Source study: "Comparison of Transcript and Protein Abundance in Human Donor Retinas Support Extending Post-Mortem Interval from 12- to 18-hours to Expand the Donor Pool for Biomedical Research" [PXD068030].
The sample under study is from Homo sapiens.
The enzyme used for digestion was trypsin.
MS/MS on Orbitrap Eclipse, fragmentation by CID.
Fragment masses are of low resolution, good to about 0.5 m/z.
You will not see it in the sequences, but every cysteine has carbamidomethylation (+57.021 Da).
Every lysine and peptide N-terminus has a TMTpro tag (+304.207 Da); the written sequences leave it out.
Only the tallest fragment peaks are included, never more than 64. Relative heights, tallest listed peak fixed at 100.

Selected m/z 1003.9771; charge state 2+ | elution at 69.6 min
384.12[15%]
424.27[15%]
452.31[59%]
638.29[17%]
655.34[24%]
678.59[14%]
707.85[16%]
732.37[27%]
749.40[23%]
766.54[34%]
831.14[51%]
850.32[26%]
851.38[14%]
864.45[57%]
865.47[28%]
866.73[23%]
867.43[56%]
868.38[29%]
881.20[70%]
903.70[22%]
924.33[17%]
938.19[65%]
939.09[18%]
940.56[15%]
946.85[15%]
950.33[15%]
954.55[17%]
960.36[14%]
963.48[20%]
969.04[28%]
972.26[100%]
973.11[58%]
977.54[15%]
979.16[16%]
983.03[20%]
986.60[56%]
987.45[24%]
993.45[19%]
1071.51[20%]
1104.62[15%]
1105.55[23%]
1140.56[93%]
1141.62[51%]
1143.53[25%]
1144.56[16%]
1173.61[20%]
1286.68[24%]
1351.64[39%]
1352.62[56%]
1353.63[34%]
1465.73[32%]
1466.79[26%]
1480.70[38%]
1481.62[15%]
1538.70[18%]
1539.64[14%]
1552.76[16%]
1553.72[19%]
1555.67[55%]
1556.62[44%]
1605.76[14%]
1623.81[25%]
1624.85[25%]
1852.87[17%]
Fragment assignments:
384.12  y3
655.34  y6
867.43  y8
1143.53  y10
1555.67  y14
452.31  b1
749.40  b4
864.45  b5
993.45  b6
1140.56  b7
1352.62  b9
1465.73  b10
1552.76  b11
1623.81  b12
881.20  b13^2
938.19  b14^2
638.29  y6-NH3
850.32  y8-NH3
1538.70  y14-NH3
732.37  b4-NH3
1605.76  b12-H2O
424.27  a1
851.38  y8-NH3 13C
865.47  b5 13C
868.38  y8 13C
1141.62  b7 13C
1144.56  y10 13C
1353.63  b9 13C
1466.79  b10 13C
1539.64  y14-NH3 13C
1553.72  b11 13C
1556.62  y14 13C
1624.85  b12 13C
Best match: FPAEDEFPDLSAHNN
Reliability: 0.99
Formula: C83[13C]7H128N20[15N]2O30 | Theoretical neutral mass: 2005.9342 Da | Mass error: +2.7 ppm | Protein's organism: Homo sapiens | Precursor neutral mass: 2005.940 Da | Peptide ends: one end was not made by the enzyme | Stretches of unproven order: P2-E4, P8-D9